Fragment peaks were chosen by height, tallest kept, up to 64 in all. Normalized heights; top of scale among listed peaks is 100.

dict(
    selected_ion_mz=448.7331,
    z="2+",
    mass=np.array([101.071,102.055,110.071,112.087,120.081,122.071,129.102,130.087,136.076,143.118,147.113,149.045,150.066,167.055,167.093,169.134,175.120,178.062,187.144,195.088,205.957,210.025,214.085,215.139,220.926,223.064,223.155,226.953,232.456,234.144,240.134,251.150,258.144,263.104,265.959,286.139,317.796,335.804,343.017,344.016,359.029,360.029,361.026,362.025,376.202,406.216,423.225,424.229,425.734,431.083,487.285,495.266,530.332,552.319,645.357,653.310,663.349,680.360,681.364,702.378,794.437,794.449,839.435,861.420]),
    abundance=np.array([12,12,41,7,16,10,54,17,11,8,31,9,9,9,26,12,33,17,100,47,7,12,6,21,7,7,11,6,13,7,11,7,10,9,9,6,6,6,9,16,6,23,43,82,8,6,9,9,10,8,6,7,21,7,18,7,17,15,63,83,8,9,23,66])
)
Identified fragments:
- y1 +R, 175.120
- y4 +LIE, 530.332
- y5 +D, 645.357
- y6 +G, 702.378
- y7 +H, 839.435
- b2 +GH, 195.088
- a2, 167.093
- int GDL, 286.139
- imm. E, 102.055
- imm. H, 110.071
- imm. R-NH3, 112.087
Best match: GHGDLIER (near certain)
Modified residues: none
Formula: C37H61N13O13
Calculated mass: 895.4512 Da
Error: +0.5 ppm
Cleavages seen: 5 of 7
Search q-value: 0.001
Residues whose order the peaks leave open: L5-E7

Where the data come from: Enzymatic digestion was performed using trypsin. Where isotope peaks gave a fragment's charge, it was converted to its singly charged m/z.